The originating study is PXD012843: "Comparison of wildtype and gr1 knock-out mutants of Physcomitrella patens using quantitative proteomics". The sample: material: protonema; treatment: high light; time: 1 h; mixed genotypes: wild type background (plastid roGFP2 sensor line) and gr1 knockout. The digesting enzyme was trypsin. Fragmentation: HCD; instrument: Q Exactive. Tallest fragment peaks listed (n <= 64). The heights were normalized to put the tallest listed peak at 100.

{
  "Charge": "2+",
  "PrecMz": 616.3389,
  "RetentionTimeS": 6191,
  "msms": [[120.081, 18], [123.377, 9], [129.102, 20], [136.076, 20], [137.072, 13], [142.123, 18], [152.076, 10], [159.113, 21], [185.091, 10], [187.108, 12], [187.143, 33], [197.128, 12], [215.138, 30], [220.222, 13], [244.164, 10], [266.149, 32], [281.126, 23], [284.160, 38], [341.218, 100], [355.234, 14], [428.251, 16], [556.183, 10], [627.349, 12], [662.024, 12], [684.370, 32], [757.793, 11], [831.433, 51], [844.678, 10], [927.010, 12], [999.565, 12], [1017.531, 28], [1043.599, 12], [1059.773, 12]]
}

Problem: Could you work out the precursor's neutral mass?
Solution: The value is 1230.663 Da, the product of (m/z − 1.00728) and 2.

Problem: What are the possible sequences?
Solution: {"LTSVFGGAASPPK": 0.99}

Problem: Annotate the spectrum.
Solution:
- 120.081: Imm-F
- 129.102: y1-H2O
- 159.113: internal SV-CO
- 185.091: internal SP
- 187.108: internal SV
- 187.143: a2
- 197.128: b2-H2O
- 215.138: b2
- 244.164: y2
- 284.160: b3-H2O
- 341.218: y3
- 428.251: y4
- 627.349: y7
- 684.370: y8
- 831.433: y9
- 1017.531: y11